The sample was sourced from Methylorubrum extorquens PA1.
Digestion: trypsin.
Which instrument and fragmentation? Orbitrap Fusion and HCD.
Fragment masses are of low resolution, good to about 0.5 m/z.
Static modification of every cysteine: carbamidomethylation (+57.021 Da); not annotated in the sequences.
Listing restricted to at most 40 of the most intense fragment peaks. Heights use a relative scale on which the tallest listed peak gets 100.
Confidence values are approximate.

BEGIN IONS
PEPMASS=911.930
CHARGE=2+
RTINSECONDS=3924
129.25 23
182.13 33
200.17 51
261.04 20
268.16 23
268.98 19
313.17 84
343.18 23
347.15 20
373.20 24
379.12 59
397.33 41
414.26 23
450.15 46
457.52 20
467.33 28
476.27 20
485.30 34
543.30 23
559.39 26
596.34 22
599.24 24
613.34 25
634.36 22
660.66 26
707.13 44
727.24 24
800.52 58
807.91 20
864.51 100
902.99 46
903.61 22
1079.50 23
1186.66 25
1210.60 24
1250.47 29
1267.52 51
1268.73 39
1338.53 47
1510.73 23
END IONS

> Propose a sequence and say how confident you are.
QAITAAGMGCMAALEAEK
Chance of being right: 99%
Alternative assignments: none in contention

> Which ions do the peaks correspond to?
y(3) (347.15) | y(4) (476.27) | y(10) (1079.50) | y(11) (1210.60) | y(12) (1267.52) | y(12)++ (634.36) | y(13) (1338.53) | y(15) (1510.73) | b(2) (200.17) | b(3) (313.17) | b(4) (414.26) | b(5) (485.30) | b(7) (613.34) | y(12)-NH3 (1250.47) | b(2)-H2O (182.13) | b(4)-NH3 (397.33) | b(5)-H2O (467.33) | b(7)-NH3 (596.34) | b(8)-NH3 (727.24) | parent-H2O++ (902.99)

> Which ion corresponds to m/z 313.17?
The annotation at m/z 313.17 is b(3), which stands for the first 3 residues (QAI), charge 1+.

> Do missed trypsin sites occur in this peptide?
No, none.

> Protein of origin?
Thioredoxin reductase (trxB, A0A1S1P1D4), residues 290 to 307.